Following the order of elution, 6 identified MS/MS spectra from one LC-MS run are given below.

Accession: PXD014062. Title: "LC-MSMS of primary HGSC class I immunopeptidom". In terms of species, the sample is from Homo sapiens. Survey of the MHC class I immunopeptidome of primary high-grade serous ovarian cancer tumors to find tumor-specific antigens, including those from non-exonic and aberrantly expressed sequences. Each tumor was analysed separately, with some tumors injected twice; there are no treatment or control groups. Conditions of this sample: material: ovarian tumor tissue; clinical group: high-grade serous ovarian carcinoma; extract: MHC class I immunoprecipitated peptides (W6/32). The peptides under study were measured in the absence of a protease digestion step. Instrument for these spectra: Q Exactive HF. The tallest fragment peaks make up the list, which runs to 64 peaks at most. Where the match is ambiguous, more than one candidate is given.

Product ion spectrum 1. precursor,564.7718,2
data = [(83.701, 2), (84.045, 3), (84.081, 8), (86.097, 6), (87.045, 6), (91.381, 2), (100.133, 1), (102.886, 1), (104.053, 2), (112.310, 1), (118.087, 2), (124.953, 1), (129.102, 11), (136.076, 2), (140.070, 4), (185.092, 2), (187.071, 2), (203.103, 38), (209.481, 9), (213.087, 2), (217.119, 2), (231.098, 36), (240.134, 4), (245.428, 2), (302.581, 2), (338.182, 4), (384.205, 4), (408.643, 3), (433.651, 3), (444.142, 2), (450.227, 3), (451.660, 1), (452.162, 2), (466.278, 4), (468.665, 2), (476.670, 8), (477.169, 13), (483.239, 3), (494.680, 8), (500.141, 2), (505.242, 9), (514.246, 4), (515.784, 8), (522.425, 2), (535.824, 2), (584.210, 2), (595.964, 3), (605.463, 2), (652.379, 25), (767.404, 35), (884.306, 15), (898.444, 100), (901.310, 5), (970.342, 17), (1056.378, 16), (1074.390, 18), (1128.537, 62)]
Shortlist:
#1 TEMDSVKRY [0.99]
Monoisotopic mass: 1127.5281 Da | Error: +0.8 ppm | Matched intensity: 65% | Residues the ladder does not order: S5-V6, R8-Y9
Ions assigned: immonium E-H2O (84.045) | immonium K-NH3 (84.081) | immonium M (104.053) | immonium Y (136.076) | a2 (203.103) | b2-H2O (213.087) | b2 (231.098) | y2 (338.182) | y6²⁺ (384.205) | y3 (466.278) | b4 (477.169) | y8-H2O²⁺ (505.242) | y8²⁺ (514.246) | y5 (652.379) | y6 (767.404) | y7 (898.444) | precursor (1128.537)

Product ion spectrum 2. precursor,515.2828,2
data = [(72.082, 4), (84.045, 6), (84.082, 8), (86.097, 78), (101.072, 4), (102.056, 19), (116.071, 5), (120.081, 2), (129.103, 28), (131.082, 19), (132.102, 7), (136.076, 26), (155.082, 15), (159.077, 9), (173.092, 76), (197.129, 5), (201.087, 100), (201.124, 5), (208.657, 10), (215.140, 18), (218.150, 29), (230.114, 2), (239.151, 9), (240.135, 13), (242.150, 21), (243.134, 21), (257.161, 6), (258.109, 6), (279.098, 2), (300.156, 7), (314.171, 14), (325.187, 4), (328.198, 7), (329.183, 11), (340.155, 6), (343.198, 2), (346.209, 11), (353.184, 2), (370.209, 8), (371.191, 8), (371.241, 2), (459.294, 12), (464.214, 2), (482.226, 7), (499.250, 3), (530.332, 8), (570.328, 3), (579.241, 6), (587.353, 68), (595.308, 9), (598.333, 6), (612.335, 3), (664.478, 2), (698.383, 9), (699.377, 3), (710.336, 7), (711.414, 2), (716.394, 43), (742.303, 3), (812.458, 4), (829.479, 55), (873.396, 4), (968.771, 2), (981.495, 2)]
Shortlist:
#1 AELEGALQKA [0.99]
Monoisotopic mass: 1028.5502 Da | Error: +0.8 ppm | Matched intensity: 75% | Residues the ladder does not order: A1-E2, K9-A10
Ions assigned: immonium E-H2O (84.045) | immonium K-NH3 (84.082) | immonium L/I (86.097) | immonium Q (101.072) | immonium E (102.056) | a2 (173.092) | b2 (201.087) | y2-NH3 (201.124) | internal EL-CO (215.140) | y2 (218.150) | internal LQ (242.150) | internal EL (243.134) | internal QK (257.161) | internal EGA (258.109) | internal LEG (300.156) | b3 (314.171) | y3-H2O (328.198) | y3-NH3 (329.183) | y3 (346.209) | internal GALQ (370.209) | internal LEGA (371.191) | y4 (459.294) | b5-H2O (482.226) | y5 (530.332) | y6-NH3 (570.328) | y6 (587.353) | y7-H2O (698.383) | y7 (716.394) | y8-NH3 (812.458) | y8 (829.479)

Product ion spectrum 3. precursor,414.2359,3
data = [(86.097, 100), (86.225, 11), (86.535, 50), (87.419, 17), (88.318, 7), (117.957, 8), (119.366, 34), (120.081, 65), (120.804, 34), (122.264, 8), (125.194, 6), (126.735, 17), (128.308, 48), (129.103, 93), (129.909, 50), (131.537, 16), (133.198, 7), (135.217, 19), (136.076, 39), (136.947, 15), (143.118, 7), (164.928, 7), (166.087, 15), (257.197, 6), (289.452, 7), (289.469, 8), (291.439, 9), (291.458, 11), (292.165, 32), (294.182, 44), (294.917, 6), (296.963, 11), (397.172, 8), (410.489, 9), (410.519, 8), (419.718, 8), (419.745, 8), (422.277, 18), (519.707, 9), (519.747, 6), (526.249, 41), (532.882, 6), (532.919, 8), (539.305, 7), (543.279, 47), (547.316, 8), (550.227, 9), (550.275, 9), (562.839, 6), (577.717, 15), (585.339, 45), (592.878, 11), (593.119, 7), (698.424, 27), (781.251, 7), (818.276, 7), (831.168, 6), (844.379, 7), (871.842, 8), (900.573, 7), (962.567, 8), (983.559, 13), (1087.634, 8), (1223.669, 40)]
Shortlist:
#1 KEGLDIYKKF [0.99]
Monoisotopic mass: 1239.6863 Da | Error: -0.4 ppm | Matched intensity: 37% | Residues the ladder does not order: K1-E2, G3-D5
Ions assigned: immonium L/I (86.097) | immonium F (120.081) | immonium Y (136.076) | y1 (166.087) | y2 (294.182) | y3 (422.277) | b5-NH3 (526.249) | b5 (543.279) | y4 (585.339) | y5 (698.424) | y8 (983.559)

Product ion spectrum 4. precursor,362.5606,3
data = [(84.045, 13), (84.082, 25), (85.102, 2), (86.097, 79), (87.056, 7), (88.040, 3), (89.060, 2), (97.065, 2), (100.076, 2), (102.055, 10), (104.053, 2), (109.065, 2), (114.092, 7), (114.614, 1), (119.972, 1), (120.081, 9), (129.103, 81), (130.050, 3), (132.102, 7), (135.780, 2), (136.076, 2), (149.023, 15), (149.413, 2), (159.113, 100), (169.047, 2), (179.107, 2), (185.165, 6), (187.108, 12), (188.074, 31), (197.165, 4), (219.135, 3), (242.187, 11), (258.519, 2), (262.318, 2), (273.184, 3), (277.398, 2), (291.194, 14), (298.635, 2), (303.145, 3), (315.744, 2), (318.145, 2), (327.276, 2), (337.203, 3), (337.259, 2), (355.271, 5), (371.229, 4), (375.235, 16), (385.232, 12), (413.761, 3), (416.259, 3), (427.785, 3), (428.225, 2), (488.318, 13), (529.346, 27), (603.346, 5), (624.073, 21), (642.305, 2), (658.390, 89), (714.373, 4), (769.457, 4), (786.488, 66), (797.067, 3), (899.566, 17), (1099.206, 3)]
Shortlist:
#1 SVIKELRQL [0.99]
Monoisotopic mass: 1084.6604 Da | Error: -0.4 ppm | Matched intensity: 62% | Residues the ladder does not order: S1-V2
Ions assigned: immonium E-H2O (84.045) | immonium K-NH3 (84.082) | immonium L/I (86.097) | immonium E (102.055) | y1-H2O (114.092) | y1 (132.102) | a2 (159.113) | b2 (187.108) | internal IK (242.187) | internal IKE (371.229) | y6-NH3²⁺ (385.232) | b7²⁺ (413.761) | y3 (416.259) | y4 (529.346) | y5 (658.390) | y6-NH3 (769.457) | y6 (786.488) | y7 (899.566)

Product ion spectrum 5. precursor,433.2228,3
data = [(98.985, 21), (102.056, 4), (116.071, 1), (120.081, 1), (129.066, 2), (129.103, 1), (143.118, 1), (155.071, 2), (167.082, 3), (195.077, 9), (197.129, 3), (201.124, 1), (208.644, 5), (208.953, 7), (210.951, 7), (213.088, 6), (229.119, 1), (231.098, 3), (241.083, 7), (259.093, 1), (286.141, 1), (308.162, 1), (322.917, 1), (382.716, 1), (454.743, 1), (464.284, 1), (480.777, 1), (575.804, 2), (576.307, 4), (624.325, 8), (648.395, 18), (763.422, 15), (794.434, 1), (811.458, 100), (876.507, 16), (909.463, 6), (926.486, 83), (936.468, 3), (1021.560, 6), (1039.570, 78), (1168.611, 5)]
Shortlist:
#1 EELDGLFRRY [0.90]
Monoisotopic mass: 1296.6463 Da | Error: +0.2 ppm | Matched intensity: 70% | Residues the ladder does not order: G5-Y10
Ions assigned: a1 (102.056) | immonium F (120.081) | internal LD-CO (201.124) | internal LD (229.119) | a2 (231.098) | b2-H2O (241.083) | b2 (259.093) | internal LDG (286.141) | y7-H2O²⁺ (454.743) | y9-H2O²⁺ (575.804) | y4-NH3 (624.325) | y6-NH3 (794.434) | y6 (811.458) | y7-NH3 (909.463) | y7 (926.486) | y8-H2O (1021.560) | y8 (1039.570) | y9 (1168.611)

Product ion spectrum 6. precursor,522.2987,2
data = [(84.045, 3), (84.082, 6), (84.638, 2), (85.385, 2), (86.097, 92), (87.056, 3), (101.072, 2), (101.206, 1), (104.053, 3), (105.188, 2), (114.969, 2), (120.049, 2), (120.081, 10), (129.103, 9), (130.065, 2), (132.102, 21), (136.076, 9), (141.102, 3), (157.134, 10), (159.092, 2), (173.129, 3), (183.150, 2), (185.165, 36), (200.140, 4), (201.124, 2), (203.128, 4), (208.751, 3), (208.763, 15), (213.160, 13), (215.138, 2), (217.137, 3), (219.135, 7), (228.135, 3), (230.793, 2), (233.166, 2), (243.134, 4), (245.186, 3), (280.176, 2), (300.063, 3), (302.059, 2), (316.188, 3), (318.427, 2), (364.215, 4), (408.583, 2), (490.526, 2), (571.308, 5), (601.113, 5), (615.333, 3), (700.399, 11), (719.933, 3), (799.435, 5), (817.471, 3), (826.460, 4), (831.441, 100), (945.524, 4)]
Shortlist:
#1 VLMDRLPSL [0.99]
Monoisotopic mass: 1042.5845 Da | Error: -1.6 ppm | Matched intensity: 64% | Residues the ladder does not order: V1-L2, D4-R5
Ions assigned: immonium L/I (86.097) | immonium M (104.053) | y1 (132.102) | a2 (185.165) | y2-H2O (201.124) | b2 (213.160) | y2 (219.135) | y3 (316.188) | b5 (615.333) | y6 (700.399) | y7 (831.441)